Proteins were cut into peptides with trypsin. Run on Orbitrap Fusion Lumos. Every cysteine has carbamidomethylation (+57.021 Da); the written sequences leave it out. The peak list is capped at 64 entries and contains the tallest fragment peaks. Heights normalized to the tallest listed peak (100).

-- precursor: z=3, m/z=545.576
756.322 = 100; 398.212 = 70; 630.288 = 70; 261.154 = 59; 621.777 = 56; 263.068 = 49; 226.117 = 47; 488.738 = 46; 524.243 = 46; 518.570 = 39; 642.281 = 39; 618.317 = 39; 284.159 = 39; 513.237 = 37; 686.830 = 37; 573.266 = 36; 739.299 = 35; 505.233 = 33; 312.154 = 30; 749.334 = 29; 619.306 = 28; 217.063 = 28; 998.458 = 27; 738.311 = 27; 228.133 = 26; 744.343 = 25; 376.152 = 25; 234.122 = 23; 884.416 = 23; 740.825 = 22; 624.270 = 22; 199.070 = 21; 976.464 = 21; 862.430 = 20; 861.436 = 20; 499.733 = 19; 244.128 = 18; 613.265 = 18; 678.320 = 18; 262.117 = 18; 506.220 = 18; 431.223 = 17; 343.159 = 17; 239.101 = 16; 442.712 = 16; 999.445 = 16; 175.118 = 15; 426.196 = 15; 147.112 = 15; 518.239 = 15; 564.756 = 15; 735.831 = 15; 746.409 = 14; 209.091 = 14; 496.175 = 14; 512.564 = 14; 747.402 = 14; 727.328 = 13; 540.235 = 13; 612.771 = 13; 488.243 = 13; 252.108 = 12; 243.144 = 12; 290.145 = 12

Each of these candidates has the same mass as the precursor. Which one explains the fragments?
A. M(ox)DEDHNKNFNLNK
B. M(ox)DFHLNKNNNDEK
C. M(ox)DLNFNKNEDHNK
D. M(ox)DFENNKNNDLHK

Select C (M(ox)DLNFNKNEDHNK). The matched b and y ions number 5 for A, 5 for B, 16 for C and 4 for D.

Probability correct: 99%
Fragment matches: 147.112 y1; 199.070 b2-64; 234.122 int(NF-28); 243.144 y2-18; 244.128 y2-17; 252.108 int(HN); 261.154 y2; 262.117 int(NF); 263.068 b2; 312.154 b3-64; 376.152 b3; 398.212 y3; 426.196 b4-64; 442.712 y7(2+); 496.175 int(NEDH); 499.733 y8(2+); 513.237 y4; 524.243 precursor-64(3+); 564.756 y9-17(2+); 573.266 y9(2+); 621.777 y10-17(2+); 624.270 y5-18; 630.288 y10(2+); 642.281 y5; 678.320 y11-17(2+); 686.830 y11(2+); 735.831 y12-17(2+); 738.311 y6-18; 739.299 y6-17; 744.343 y12(2+); 756.322 y6; 884.416 y7; 998.458 y8
Looks chimeric with: INDKLSQDR (2+, m/z 544.78): 175.118 y1; 228.133 b2; 290.145 y2; 343.159 b3; 505.233 y4; 618.317 y5; 746.409 y6; 861.436 y7